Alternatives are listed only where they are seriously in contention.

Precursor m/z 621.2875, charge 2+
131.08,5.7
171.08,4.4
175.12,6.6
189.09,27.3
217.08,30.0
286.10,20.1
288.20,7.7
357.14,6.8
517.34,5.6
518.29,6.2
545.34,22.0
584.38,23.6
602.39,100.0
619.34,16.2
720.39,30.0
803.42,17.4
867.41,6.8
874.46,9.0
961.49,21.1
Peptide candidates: {"SESAM(+15.99)TTTELR": 0.99}
Modified residues: oxidation on M5 | Formula: C48H84N14O22S | Theoretical neutral mass: 1240.5605 Da | Error: -0.1 ppm | Explained intensity: 56% | Backbone bonds with an ion: 7 of 10 | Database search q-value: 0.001 | Source protein: Probable alpha/beta-glucosidase agdC (agdC, Q4WRH9) | Position in protein: 767-777 | Measured neutral mass: 1240.560 Da | Order taken from the database: S1-E2, S3-A4, T8-E9
Interpreted peaks: 175.12 y1 | 288.20 y2 | 518.29 y4 | 619.34 y5 | 720.39 y6 | 867.41 y7 | 217.08 b2 | 803.42 y7-CH4SO | 874.46 y8-CH4SO | 961.49 y9-CH4SO | 286.10 b3-H2O | 357.14 b4-H2O | 189.09 a2

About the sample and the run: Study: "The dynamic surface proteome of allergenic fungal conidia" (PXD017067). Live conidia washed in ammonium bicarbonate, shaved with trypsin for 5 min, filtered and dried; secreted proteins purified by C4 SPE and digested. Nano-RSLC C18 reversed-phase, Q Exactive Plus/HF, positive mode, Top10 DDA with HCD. Sample details: material: resting conidia. The protease here was trypsin.